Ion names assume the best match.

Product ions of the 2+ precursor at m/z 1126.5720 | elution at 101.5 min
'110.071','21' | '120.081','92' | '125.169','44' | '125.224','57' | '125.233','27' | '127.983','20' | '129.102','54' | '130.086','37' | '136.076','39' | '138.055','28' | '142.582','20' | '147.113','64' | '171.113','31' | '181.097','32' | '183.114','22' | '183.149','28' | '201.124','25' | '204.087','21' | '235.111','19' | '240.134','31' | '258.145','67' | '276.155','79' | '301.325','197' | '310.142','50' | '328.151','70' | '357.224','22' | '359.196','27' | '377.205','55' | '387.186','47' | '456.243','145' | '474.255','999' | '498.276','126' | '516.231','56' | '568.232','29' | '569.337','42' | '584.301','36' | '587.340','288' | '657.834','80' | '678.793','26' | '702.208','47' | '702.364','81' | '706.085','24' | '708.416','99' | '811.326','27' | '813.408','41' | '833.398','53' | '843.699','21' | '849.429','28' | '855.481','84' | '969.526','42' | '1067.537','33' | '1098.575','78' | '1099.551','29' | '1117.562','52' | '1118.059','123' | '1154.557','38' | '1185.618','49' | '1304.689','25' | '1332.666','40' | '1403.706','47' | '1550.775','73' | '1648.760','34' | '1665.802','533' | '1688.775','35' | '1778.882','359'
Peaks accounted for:
imm(F): 120.081
y1-H2O: 129.102
y1-NH3: 130.086
y1: 147.113
y2-H2O: 258.145
y2: 276.155
int(PTE-H2O): 310.142
int(PTE): 328.151
y3-H2O: 359.196
y3: 377.205
y4-H2O: 456.243
y4: 474.255
b4: 498.276
b10-H2O^2: 584.301
y5: 587.340
b11-H2O^2: 657.834
y6: 702.364
b6: 708.416
b14^2: 833.398
y7: 849.429
b7: 855.481
b8: 969.526
y9: 1067.537
b9: 1098.575
parent-H2O^2: 1117.562
parent-NH3^2: 1118.059
b11: 1332.666
b12: 1403.706
b13: 1550.775
b14-NH3: 1648.760
b14: 1665.802
b15: 1778.882
Call: RNLNPIFNESFAFDIPTEK (very high, 99%)
Formula: C103H154N26O31; Precursor error: +0.9 ppm; Matched intensity: 77%; Bond coverage: 14 of 18; Protein: Synaptotagmin-7 (Syt7, Q9R0N7); Protein positions: 327-345; Precursor neutral mass: 2251.129 Da; Order taken from the database: R1-N4, P5-I6

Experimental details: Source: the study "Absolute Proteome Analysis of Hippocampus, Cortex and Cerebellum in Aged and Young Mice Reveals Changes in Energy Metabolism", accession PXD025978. Source organism: Mus musculus. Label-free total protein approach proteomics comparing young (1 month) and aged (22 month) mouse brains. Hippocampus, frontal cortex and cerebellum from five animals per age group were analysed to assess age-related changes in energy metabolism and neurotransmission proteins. Sample details: strain: C57BL/10J; extract: SDS lysate, MED FASP LysC and trypsin digest. The protein sample was treated with trypsin for digestion. Mass spectrometer Q Exactive HF, fragmentation HCD.